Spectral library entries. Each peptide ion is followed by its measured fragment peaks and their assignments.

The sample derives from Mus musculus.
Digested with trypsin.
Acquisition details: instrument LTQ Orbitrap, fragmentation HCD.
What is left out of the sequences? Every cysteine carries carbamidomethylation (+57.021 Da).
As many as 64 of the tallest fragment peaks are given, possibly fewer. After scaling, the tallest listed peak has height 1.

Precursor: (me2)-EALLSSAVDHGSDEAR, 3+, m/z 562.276
[110.071, 0.09] [Imm-H]
[114.128, 1.00]
[116.139, 0.07]
[130.086, 0.56] [a1]
[136.075, 0.10]
[150.125, 0.13]
[155.118, 0.06]
[158.092, 0.08] [y1-NH3]
[175.119, 0.29] [y1]
[183.112, 0.09]
[185.127, 0.08]
[200.140, 0.26]
[201.122, 0.05] [a2]
[246.156, 0.09] [y2]
[331.209, 0.05]
[342.203, 0.07] [b3]
[345.222, 0.04]
[375.199, 0.07] [y3]
[468.266, 0.15]
[474.266, 0.04]
[532.308, 0.05]
[534.270, 0.07]
[553.319, 0.07]
[556.306, 0.06]
[572.257, 0.05] [y11^2]
[620.321, 0.06]
[634.275, 0.16] [y6]
[637.329, 0.05]
[664.372, 0.08]
[664.885, 0.04]
[667.351, 0.05]
[670.857, 0.10]
[672.319, 0.04] [y13^2]
[684.345, 0.05]
[685.358, 0.05]
[728.406, 0.07]
[762.455, 0.04]
[762.958, 0.05]
[764.370, 0.05] [y15^2]
[771.337, 0.18] [y7]
[771.465, 0.07]
[771.959, 0.15]
[809.938, 0.06]
[810.442, 0.14]
[815.397, 0.09]
[851.457, 0.06]
[865.969, 0.05]
[866.458, 0.07]
[874.461, 0.13]
[874.968, 0.17]
[886.369, 0.12] [y8]
[898.444, 0.05]
[928.474, 0.08]
[929.481, 0.08]
[930.486, 0.17]
[938.516, 0.13]
[938.992, 0.17]
[943.979, 0.04]
[946.461, 0.10]
[966.476, 0.04]
[985.431, 0.07] [y9]
[1000.524, 0.06]
[1084.585, 0.04]
[1230.539, 0.11] [y12]
Probability correct: 90%

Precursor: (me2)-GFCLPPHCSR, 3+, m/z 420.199
[110.071, 0.41] [Imm-H]
[114.128, 0.18]
[116.139, 0.08]
[120.081, 0.44] [Imm-F]
[136.076, 0.11]
[157.060, 0.09]
[158.092, 0.16] [y1-NH3]
[165.102, 0.28]
[166.060, 0.08]
[173.128, 0.10]
[175.119, 1.00] [y1]
[181.107, 0.09]
[205.134, 0.15] [a2]
[209.104, 0.25]
[223.155, 0.21]
[233.129, 0.13] [b2]
[235.119, 0.14] [PH internal]
[246.128, 0.24]
[251.151, 0.19]
[278.124, 0.08]
[280.125, 0.14] [y4^2]
[291.080, 0.11]
[296.136, 0.15]
[298.096, 0.10] [HC internal]
[300.209, 0.11]
[300.543, 0.19]
[308.107, 0.22] [FC internal]
[322.186, 0.08]
[328.649, 0.19] [y5^2]
[335.270, 0.08]
[355.171, 0.13]
[365.161, 0.08] [a3]
[377.178, 0.16] [y6^2]
[381.281, 0.12]
[383.167, 0.14]
[393.159, 0.41] [b3]
[395.169, 0.08]
[422.180, 0.27] [y3]
[449.811, 0.19]
[450.312, 0.28]
[485.829, 0.10]
[506.245, 0.15] [b4]
[529.344, 0.10]
[549.402, 0.31]
[559.240, 0.33] [y4]
[559.343, 0.09]
[560.251, 0.07]
[572.861, 0.14]
[588.444, 0.08]
[592.336, 0.08]
[631.445, 0.08]
[639.264, 0.07] [y5-NH3]
[648.471, 0.56]
[656.293, 0.63] [y5]
[704.419, 0.22]
[705.424, 0.50]
[709.352, 0.08]
[736.320, 0.11] [y6-NH3]
[744.531, 0.10]
[749.365, 0.15]
[753.346, 0.69] [y6]
[761.555, 0.47]
[762.559, 0.52]
[866.433, 0.12] [y7]
Probability correct: 90%

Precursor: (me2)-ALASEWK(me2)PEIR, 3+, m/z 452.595
[110.071, 0.11]
[120.081, 0.15]
[133.061, 0.11]
[136.075, 0.06]
[157.133, 0.22] [LA-CO internal]
[158.093, 0.11] [y1-NH3]
[159.091, 0.13] [Imm-W]
[175.119, 0.78] [y1]
[185.128, 0.26] [LA internal]
[185.165, 0.11] [a2]
[201.123, 0.07]
[213.159, 0.06] [b2]
[227.102, 0.07] [PE internal]
[244.093, 0.05]
[254.148, 0.07] [LAS-H2O internal]
[270.108, 0.05]
[271.176, 0.10] [y2-NH3]
[272.162, 0.06] [LAS internal]
[274.187, 0.06]
[288.203, 1.00] [y2]
[326.186, 0.42]
[335.716, 0.13] [y5^2]
[338.880, 0.10]
[356.895, 0.11]
[374.902, 0.08]
[383.191, 0.05]
[383.239, 0.08]
[387.271, 0.06]
[401.202, 0.07] [LASE internal]
[428.757, 0.61] [y6^2]
[483.778, 0.05]
[493.279, 0.07] [y7^2]
[497.265, 0.11]
[498.298, 0.05]
[514.298, 0.93] [y4]
[515.321, 0.27]
[531.298, 0.05]
[536.793, 0.29] [y8^2]
[559.289, 0.16] [SEWK(me2) internal]
[569.313, 0.12] [EWK(me2)P internal]
[572.311, 0.41] [y9^2]
[602.328, 0.05]
[615.310, 0.09]
[628.416, 0.25]
[628.854, 0.63] [y10^2]
[630.323, 0.15]
[653.396, 0.07] [y5-NH3]
[670.426, 0.25] [y5]
[715.419, 0.12]
[743.408, 0.22]
[762.377, 0.07]
[765.474, 0.07]
[785.386, 0.14]
[839.479, 0.05] [y6-NH3]
[852.503, 0.07]
[856.520, 0.26]
[857.503, 0.08]
[941.510, 0.07]
[969.508, 0.16]
[985.541, 0.14] [y7]
[1054.575, 0.05] [y8-H2O]
[1055.567, 0.09]
[1072.577, 0.33] [y8]
[1143.612, 0.10] [y9]
Probability correct: 90%